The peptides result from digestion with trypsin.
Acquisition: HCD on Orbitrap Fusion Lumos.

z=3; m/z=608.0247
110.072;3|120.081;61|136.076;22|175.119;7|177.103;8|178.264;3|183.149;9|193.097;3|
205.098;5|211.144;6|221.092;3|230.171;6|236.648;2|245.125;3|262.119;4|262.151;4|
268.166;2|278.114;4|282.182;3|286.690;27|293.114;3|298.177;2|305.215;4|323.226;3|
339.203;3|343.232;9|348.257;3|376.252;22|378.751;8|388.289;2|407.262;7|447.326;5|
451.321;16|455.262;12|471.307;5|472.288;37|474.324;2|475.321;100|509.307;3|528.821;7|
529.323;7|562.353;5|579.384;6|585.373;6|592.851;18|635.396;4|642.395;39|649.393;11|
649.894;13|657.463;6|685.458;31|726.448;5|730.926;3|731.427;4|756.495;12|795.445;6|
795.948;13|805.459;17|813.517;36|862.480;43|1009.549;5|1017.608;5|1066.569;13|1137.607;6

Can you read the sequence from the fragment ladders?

The precursor at m/z 608.0247 with charge 3+ has a neutral mass of 1821.052 Da.

With water plus a proton (19.018) as the starting point, the y ladder from the C-terminus reads:
y1 175.119: +156.101 = R
y2 262.151: +87.032 = S
y4 472.288: +210.137 = possibly L/I + P (order not shown)
y5 585.373: +113.085 = L/I
y6 642.395: +57.022 = G
y7 805.459: +163.064 = Y
y8 862.480: +57.021 = G
y9 1009.549: +147.069 = F
y10 1066.569: +57.020 = G
y11 1137.607: +71.038 = A
Gap between the last y ion and the whole peptide (MH+): 684.45 = a gap of unknown composition

b ladder, read from the N-terminal end, beginning with a proton (1.007):
b1 376.252: +375.245 = A with the terminal +304.21
b2 475.321: +99.069 = V
b4 685.458: +210.137 = possibly L/I + P (order not shown)
b5 756.495: +71.037 = A
b6 813.517: +57.022 = G
b8 1017.608: +204.091 = possibly F + G (order not shown)

Partial sequence: (tmtpro)-AV[210.137]AGFGYGL[210.137]SR. I and L are not distinguished.

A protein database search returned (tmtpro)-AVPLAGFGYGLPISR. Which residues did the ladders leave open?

- PL: calculated 210.137, observed 210.137
- PI: calculated 210.137, observed 210.137
The whole peptide comes to 1821.047 Da, against 1821.052 measured.

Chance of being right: 99%
Assignments:
ion	m/z
imm F	120.081
imm Y	136.076
y1	175.119
GF-CO internal	177.103
PL-CO internal	183.149
GY-CO internal	193.097
GF internal	205.098
PL internal	211.144
GY internal	221.092
y4 2+	236.648
y2-NH3	245.125
GFG internal	262.119
y2	262.151
GLP internal	268.166
GYG internal	278.114
PLA internal	282.182
PIS internal	298.177
cleaved tag	305.215
PLAG internal	339.203
a1	348.257
b1	376.252
a2	447.326
y4-NH3	455.262
y4	472.288
b2	475.321
y5	585.373
y6	642.395
a4	657.463
b4	685.458
b5	756.495
y7	805.459
b6	813.517
y8	862.480
y9	1009.549
b8	1017.608
y10	1066.569
y11	1137.607